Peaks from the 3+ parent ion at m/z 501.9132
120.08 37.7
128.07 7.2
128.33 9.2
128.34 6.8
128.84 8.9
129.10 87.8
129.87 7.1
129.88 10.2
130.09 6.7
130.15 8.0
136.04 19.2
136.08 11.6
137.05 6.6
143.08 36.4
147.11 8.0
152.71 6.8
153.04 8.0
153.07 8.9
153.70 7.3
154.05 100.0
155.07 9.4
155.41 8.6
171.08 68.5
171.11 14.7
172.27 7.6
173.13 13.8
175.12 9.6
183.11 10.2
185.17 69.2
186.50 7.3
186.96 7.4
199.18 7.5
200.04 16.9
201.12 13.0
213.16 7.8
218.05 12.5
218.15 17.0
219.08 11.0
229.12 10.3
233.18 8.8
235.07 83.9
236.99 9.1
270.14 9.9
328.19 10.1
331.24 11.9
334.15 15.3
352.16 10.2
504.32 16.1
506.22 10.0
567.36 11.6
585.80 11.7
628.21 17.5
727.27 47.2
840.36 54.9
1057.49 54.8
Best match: SM[Oxidation]VIDMEDHVLKA
Estimated probability: 99%
Other possibilities: none
Modifications: oxidation on M2 | Molecular formula: C63H106N16O22S2 | Error: +4.6 ppm | Intensity explained: 27% | Bond coverage: 6 of 12 | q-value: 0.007
Identified fragments:
m/z 218.15: y2
m/z 331.24: y3
m/z 567.36: y5
m/z 1057.49: y9
m/z 585.80: y10 2+
m/z 235.07: b2
m/z 334.15: b3
m/z 201.12: y2-NH3
m/z 171.08: b2-CH4SO
m/z 270.14: b3-CH4SO

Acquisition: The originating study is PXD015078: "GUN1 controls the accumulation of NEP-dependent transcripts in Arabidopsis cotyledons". Derived from Arabidopsis thaliana. Conditions of this sample: strain: Col-0; genotype: wild type; material: seedlings (cotyledons); treatment: lincomycin; time: 6 days after sowing; extract: soluble protein fraction. enzyme=trypsin. Data were collected on Q Exactive.